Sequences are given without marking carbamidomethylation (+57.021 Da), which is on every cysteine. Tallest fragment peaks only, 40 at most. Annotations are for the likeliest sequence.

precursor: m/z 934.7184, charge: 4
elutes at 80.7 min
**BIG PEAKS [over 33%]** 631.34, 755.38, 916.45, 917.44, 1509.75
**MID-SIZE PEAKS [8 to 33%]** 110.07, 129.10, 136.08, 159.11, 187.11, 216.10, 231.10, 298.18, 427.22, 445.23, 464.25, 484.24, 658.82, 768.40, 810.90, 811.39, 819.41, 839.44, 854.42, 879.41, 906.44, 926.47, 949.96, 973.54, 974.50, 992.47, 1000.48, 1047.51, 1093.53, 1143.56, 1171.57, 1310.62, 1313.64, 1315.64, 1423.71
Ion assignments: 631.34 (y6); 1509.75 (y14); 755.38 (y14++); 136.08 (immonium Y); 1313.64 (y12); 1000.48 (y19++); 906.44 (y17++); 839.44 (y8); 768.40 (y7); 129.10 (y1-H2O); 1093.53 (y21++); 187.11 (b2); 298.18 (int PVT); 216.10 (int QS); 949.96 (y18++); 819.41 (y15++); 159.11 (a2); 110.07 (immonium H)
Peptide: SVRQSSGLYSLSSVVSVTSSSQPVTCNVAHPATNTK
Conf.: 0.90
PTMs: only the fixed ones
Calculated monoisotopic mass: 3734.8534 Da
Matched intensity: 43%
Bond coverage: 11 of 35
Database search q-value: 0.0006

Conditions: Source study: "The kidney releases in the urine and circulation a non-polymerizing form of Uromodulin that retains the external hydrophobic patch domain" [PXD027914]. Species sampled: Homo sapiens. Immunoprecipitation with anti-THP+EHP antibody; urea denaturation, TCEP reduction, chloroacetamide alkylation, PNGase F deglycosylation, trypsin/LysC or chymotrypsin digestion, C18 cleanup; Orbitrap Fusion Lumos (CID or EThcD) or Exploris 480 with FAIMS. Experimental condition: material: urine; method: Orbitrap Exploris 480, FAIMS 3 compensation voltages, 180 min gradient. Cleavage enzyme: trypsin. The method of fragmentation was HCD.